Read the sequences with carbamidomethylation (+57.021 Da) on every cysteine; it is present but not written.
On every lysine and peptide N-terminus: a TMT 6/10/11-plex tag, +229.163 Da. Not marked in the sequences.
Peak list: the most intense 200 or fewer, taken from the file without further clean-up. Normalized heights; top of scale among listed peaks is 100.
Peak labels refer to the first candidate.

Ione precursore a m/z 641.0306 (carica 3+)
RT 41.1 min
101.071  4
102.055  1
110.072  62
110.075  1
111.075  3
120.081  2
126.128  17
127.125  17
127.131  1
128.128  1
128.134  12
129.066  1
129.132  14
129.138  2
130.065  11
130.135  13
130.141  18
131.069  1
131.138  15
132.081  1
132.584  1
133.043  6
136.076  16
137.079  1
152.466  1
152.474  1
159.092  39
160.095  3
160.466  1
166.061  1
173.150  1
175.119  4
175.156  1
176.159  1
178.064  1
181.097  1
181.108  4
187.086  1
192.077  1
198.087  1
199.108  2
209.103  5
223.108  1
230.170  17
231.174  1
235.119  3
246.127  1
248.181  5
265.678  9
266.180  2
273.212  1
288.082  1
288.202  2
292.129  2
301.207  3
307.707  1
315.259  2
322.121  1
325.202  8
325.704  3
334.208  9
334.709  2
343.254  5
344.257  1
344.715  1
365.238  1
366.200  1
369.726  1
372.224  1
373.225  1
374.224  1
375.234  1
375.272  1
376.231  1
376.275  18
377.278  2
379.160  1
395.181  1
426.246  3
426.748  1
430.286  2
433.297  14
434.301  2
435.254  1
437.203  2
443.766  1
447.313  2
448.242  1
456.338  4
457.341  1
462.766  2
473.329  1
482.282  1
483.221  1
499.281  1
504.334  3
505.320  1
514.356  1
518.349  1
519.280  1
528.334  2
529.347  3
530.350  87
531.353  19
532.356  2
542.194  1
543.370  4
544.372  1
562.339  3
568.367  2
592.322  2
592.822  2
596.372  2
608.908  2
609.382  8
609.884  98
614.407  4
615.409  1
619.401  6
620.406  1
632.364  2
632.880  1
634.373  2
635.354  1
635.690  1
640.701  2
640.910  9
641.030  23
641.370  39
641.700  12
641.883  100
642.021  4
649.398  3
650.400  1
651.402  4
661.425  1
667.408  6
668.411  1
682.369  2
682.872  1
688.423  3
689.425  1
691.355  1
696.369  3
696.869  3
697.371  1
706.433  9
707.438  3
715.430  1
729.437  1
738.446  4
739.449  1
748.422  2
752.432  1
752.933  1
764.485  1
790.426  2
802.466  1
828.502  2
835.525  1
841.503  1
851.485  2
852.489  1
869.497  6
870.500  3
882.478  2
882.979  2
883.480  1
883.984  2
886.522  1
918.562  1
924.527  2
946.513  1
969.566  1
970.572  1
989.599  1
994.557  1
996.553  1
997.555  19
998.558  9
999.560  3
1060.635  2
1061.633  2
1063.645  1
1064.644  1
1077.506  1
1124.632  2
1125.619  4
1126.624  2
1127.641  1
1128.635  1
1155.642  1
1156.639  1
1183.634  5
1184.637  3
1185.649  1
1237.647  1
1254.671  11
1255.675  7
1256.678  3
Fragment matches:
- 376.275: y1
- 433.297: y2
- 530.350: y3
- 265.678: y3^2
- 667.408: y4
- 334.208: y4^2
- 738.446: y5
- 369.726: y5^2
- 924.527: y6
- 462.766: y6^2
- 343.254: b1
- 456.338: b2
- 619.401: b3
- 706.433: b4
- 869.497: b5
- 997.555: b6
- 1183.634: b7
- 1254.671: b8
- 696.369: b9^2
- 649.398: y4-H2O
- 688.423: b4-H2O
- 851.485: b5-H2O
- 1237.647: b8-NH3
- 315.259: a1
- 841.503: a5
- 969.566: a6
- 1155.642: a7
- 635.354: parent-NH3^3
- 641.030: parent^3
- 181.108: internal AH-CO
- 209.103: internal AH
- 235.119: internal HP
- 292.129: internal YQ
- 379.160: internal SYQ
- 395.181: internal WAH
- 101.071: Q immonium
- 110.072: H immonium
- 136.076: Y immonium
- 159.092: W immonium
- 230.170: cleaved tag
- 126.128: tag reporter
- 127.125: tag reporter
- 127.131: tag reporter
- 128.128: tag reporter
- 128.134: tag reporter
- 129.132: tag reporter
- 129.138: tag reporter
- 130.135: tag reporter
- 130.141: tag reporter
- 131.138: tag reporter
- 111.075: H immonium iso1
- 137.079: Y immonium iso1
- 160.095: W immonium iso1
- 231.174: cleaved tag iso1
- 266.180: y3^2 iso1
- 334.709: y4^2 iso1
- 344.257: b1 iso1
- 377.278: y1 iso1
- 434.301: y2 iso1
- 457.341: b2 iso1
- 531.353: y3 iso1
- 532.356: y3 iso2
- 620.406: b3 iso1
- 635.690: parent-NH3^3 iso1
- 641.370: parent^3 iso1
- 641.700: parent^3 iso2
- 650.400: y4-H2O iso1
- 668.411: y4 iso1
- 689.425: b4-H2O iso1
- 696.869: b9^2 iso1
- 697.371: b9^2 iso2
- 707.438: b4 iso1
- 739.449: y5 iso1
- 852.489: b5-H2O iso1
- 870.500: b5 iso1
- 970.572: a6 iso1
- 998.558: b6 iso1
- 999.560: b6 iso2
- 1156.639: a7 iso1
- 1184.637: b7 iso1
- 1185.649: b7 iso2
- 1255.675: b8 iso1
- 1256.678: b8 iso2
Possible sequences: {"LLYSYQWAHPGK": "99%"}
Chemical formula: C87[13C]8H139N19[15N]2O21; Calculated mass: 1920.0663 Da; Explained intensity: 62%; Backbone bonds with an ion: 11 of 11; Source protein: 1,4-alpha-glucan branching enzyme GlgB (glgB, A0A6P1ZLC7); Residues: 460-471; Neutral mass: 1920.070 Da; Order taken from the database: none
Likely co-fragmented peptide: AM[+15.9949]AIFGAK (2+), giving y2 447.313, b2 448.242, y3 504.334, b3 519.280, b4 632.364, y4 651.402, y5 764.485, y6 835.525

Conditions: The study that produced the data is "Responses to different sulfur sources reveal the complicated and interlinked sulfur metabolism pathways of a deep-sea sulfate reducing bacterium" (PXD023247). organism=Oceanidesulfovibrio marinus. Sample conditions: run type: fraction series; strain: CS1; material: cells. The protease here was trypsin. Mass spectrometer: Q Exactive Plus. Fragmentation method: HCD.